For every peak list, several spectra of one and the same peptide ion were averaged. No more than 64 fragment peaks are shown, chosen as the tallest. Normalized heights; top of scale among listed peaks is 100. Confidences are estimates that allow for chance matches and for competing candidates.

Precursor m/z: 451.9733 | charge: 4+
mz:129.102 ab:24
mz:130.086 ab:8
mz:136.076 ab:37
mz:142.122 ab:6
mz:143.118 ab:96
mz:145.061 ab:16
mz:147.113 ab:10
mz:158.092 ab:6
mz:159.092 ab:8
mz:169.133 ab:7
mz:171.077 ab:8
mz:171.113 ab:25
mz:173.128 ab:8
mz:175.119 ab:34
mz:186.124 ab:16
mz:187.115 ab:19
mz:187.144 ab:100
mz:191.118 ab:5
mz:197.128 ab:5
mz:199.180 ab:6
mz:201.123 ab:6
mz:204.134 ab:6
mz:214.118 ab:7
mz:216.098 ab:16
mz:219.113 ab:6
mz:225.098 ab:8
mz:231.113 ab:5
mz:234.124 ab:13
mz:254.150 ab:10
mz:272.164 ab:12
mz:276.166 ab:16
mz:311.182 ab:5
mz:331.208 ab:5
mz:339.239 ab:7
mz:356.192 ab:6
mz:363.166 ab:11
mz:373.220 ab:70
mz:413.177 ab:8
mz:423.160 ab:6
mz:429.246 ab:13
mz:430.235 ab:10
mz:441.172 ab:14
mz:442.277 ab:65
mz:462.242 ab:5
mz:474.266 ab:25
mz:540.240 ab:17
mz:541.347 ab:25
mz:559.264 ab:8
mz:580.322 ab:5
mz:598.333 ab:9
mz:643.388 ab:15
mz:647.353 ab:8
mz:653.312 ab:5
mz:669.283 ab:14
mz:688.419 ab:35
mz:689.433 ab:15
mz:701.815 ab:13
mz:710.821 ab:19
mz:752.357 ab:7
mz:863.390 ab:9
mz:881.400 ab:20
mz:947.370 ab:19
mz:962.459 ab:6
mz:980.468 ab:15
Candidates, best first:
- GITIN[+0.9840]TSHVEYDTPTR - high
PTMs: deamidation on N5
Bonds covered: 12 of 15
Residues whose order the peaks leave open: G1-I2, T6-S7, Y11-D12
Labelled peaks:
136.076 → imm Y
143.118 → a2
158.092 → y1-17
171.113 → b2
175.119 → y1
187.115 → y3^2
225.098 → internal SH
254.150 → b3-18
272.164 → b3
276.166 → y2
356.192 → y3-17
373.220 → y3
441.172 → internal N[+0.9840]TSH
474.266 → y4
559.264 → y9^2
653.312 → y11^2
701.815 → y12-18^2
710.821 → y12^2
752.357 → y6
863.390 → y7-18
881.400 → y7
962.459 → y8-18
980.468 → y8

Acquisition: The sample material stems from Escherichia coli. The experiment used HCD for fragmentation.